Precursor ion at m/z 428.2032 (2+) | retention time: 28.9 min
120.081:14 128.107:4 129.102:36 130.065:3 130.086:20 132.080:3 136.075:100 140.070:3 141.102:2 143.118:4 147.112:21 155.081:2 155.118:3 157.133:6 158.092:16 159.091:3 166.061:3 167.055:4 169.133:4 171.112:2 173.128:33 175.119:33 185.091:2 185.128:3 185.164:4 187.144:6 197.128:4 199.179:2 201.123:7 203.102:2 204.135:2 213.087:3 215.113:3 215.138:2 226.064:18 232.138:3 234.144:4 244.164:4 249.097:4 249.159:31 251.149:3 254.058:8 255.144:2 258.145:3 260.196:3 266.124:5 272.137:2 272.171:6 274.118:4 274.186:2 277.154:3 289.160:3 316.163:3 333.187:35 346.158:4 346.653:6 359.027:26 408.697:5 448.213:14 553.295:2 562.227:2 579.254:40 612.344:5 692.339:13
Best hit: YLMDTGR
Confidence in the match: 99%
Close rivals: none found
Matched intensity: 48%
Protein: EH domain-binding protein 1 (Ehbp1, Q69ZW3)
Observed mass: 854.392 Da
Marked peaks:
136.08 imm. Y
158.09 y1-NH3
175.12 y1
215.11 y2-NH3
232.14 y2
249.16 a2
277.15 b2
316.16 y3-NH3
333.19 y3
448.21 y4
562.23 y5-NH3
579.25 y5
692.34 y6

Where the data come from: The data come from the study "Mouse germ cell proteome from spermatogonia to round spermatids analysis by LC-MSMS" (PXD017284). The origin of the sample is Mus musculus. Sample conditions: material: male germ cells; fraction: fraction 2. Digested with trypsin. Fragmentation: HCD; instrument: Q Exactive HF.